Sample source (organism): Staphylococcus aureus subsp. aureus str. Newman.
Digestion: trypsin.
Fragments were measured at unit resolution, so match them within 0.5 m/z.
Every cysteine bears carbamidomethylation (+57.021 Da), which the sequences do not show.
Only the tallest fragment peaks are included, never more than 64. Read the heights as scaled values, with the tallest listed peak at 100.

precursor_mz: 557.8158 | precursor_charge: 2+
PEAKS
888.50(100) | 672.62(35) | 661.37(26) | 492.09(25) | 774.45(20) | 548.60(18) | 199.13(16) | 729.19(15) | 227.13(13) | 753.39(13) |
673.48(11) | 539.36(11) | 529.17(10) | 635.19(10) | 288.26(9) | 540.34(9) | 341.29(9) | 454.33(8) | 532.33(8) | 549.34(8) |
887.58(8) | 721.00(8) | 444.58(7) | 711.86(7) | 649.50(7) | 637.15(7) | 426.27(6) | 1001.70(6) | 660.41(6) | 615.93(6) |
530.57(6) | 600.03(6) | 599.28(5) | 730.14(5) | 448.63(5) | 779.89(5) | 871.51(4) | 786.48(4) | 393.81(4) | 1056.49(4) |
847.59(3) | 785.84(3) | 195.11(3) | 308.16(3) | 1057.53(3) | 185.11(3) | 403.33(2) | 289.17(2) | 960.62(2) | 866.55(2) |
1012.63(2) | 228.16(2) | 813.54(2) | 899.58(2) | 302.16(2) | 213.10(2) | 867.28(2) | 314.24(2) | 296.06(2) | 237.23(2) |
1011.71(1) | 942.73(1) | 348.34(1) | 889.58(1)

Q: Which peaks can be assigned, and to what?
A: y3+ +TFK(+8) 403.33, y4+ +E 532.33, y5+ +E 661.37, y6+ +L 774.45, y7+ +N 888.50, y8+ +L 1001.70, b2+ +LL 227.13, b3+ +N 341.29, b4+ +L 454.33, b7+ +EET 813.54, b8+ +F 960.62, y7-NH3+ 871.51, a2+ 199.13, parent-H2O++ 548.60, y7+ M+1 889.58

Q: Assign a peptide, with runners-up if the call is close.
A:
1. LLNLEETFK(+8) | 99%

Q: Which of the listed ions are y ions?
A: y3, y4, y5, y6, y7 and y8.